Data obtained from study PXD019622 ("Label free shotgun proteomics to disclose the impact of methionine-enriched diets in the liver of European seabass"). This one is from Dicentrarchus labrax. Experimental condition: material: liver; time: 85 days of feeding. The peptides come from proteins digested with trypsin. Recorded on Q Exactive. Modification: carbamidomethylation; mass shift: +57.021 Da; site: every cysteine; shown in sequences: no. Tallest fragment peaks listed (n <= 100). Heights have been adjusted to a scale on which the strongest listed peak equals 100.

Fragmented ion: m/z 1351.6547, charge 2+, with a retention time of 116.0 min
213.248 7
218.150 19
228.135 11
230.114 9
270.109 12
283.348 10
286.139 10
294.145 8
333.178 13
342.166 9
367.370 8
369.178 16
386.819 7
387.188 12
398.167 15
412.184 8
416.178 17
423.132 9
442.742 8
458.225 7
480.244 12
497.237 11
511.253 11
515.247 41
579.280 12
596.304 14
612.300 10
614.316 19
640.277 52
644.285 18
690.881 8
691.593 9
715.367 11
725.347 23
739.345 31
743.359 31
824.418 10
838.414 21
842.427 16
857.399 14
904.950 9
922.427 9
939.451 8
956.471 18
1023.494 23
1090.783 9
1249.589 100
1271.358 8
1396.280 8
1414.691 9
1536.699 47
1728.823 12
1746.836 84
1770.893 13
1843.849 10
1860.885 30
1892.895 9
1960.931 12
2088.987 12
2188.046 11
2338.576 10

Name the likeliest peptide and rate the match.
VDATQVEVNPLGETPEGQVVCFDAK
Match probability: 99%

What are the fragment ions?
y11: 1249.589
y16: 1746.836
y5: 640.277
y14: 1536.699
b5: 515.247
b7: 743.359
y6: 739.345
y17: 1860.885
y9: 1023.494
b7-H2O: 725.347
y7: 838.414
b6: 614.316
y2: 218.150
b9: 956.471
DATQ internal: 416.178
b8: 842.427
b4-H2O: 369.178
b6-H2O: 596.304
y3: 333.178
y4: 480.244
y16-H2O: 1728.823
y19: 2088.987
b4: 387.188
PEGQV internal: 511.253
QV internal: 228.135
b5-H2O: 497.237
y20: 2188.046
a7: 715.367
b3: 286.139
b8-H2O: 824.418
y17-NH3: 1843.849
TQ internal: 230.114
CFD internal: 423.132
y17-NH3++: 922.427
PEGQ internal: 412.184
b9-NH3: 939.451
TQVE internal: 458.225

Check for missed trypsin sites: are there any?
None present.

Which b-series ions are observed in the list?
b3, b4, b5, b6, b7, b8 and b9.

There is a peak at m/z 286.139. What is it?
At m/z 286.139: b3, corresponding to the first 3 residues (VDA), charge 1+.

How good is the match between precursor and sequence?
The theoretical value, m/z 1351.6525, yields a relative error of +1.6 ppm.